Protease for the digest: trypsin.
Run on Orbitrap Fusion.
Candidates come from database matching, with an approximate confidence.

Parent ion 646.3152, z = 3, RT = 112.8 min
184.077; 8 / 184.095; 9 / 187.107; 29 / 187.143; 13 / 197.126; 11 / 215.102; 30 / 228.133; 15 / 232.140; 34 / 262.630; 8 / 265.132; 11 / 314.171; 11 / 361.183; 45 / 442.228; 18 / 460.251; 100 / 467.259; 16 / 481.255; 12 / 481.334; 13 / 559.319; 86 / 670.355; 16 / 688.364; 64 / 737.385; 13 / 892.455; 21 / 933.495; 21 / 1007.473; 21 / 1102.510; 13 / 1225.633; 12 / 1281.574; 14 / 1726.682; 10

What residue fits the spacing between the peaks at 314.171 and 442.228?
Difference 128.057, in line with glutamine (Q) (residue mass 128.059).

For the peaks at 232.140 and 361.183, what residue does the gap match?
Observed 129.043, residue mass 129.043, matched to glutamate (E).

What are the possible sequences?
* DVVQITC[+58.0055]LDGFEVVEGR (99%)

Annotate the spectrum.
y4: 460.251
y5: 559.319
y6: 688.364
y3: 361.183
y2: 232.140
b2: 215.102
a2: 187.107
y8: 892.455
y9: 1007.473
b4: 442.228
y6-H2O: 670.355
VQ internal: 228.133
y11: 1281.574
b10: 1102.510
b3: 314.171